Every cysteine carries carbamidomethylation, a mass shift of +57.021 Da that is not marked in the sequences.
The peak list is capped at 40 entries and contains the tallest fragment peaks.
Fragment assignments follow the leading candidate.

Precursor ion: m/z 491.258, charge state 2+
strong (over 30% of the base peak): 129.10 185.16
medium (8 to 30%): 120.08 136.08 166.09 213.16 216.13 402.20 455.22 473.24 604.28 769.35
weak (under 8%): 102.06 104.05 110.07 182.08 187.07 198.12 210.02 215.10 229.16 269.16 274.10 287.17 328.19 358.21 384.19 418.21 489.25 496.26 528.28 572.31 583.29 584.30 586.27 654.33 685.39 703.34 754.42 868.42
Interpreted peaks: 166.09 [y1], 496.26 [y4], 583.29 [y5], 654.33 [y6], 769.35 [y7], 868.42 [y8], 213.16 [b2], 328.19 [b3], 685.39 [b7], 185.16 [a2], 187.07 [internal DA], 198.12 [internal SK-H2O], 215.10 [internal VD], 216.13 [internal SK], 269.16 [internal ASK-H2O], 274.10 [internal DAS], 287.17 [internal ASK], 358.21 [internal ASKA], 402.20 [internal DASK], 418.21 [internal SKAM], 104.05 [imm. M], 120.08 [imm. F]
Peptide: LVDASKAMF
ID confidence: almost certain
Chemical formula: C44H72N10O13S; Theoretical neutral mass: 980.5001 Da; Intensity explained: 65%; Bond coverage: 7 of 8; Protein match: X-ray repair cross-complementing protein 6 (XRCC6, P12956); Position in protein: 41-49; Neutral mass: 980.501 Da; Order not fixed by the main ion series: K6-A7

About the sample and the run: Species: Homo sapiens. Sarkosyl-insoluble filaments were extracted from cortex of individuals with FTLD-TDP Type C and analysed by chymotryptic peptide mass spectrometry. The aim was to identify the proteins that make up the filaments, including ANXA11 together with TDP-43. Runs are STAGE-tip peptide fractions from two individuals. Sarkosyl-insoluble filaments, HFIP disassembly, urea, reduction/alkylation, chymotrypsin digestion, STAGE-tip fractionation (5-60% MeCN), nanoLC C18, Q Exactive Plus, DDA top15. The enzyme used for digestion was chymotrypsin. Precursors were fragmented using HCD; instrument: Q Exactive Plus.